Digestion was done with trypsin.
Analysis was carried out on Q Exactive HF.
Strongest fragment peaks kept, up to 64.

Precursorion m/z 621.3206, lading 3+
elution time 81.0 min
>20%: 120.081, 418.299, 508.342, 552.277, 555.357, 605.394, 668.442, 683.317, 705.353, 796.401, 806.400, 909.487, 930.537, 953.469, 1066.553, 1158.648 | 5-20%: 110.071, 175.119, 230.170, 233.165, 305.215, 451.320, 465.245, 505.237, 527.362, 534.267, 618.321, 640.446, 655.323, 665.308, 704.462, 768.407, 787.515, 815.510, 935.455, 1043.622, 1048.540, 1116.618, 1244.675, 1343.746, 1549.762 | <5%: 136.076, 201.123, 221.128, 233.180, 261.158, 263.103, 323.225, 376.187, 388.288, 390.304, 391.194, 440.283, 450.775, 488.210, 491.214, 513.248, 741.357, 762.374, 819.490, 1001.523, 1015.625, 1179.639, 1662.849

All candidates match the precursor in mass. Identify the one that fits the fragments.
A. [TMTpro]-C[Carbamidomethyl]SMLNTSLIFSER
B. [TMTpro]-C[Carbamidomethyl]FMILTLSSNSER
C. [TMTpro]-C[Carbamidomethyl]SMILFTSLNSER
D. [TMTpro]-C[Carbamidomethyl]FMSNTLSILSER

The answer is C.

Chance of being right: 0.99
Annotated peaks: 120.081 = imm F, 175.119 = y1, 201.123 = SL internal, 233.165 = LF-CO internal, 261.158 = LF internal, 305.215 = tag ion, 391.194 = y3, 465.245 = b1, 488.210 = y4-NH3, 505.237 = y4, 534.267 = b2-H2O, 552.277 = b2, 618.321 = y5, 655.323 = a3, 665.308 = b3-H2O, 683.317 = b3, 705.353 = y6, 768.407 = a4, 796.401 = b4, 806.400 = y7, 909.487 = b5, 935.455 = y8-H2O, 953.469 = y8, 1048.540 = y9-H2O, 1066.553 = y9, 1179.639 = y10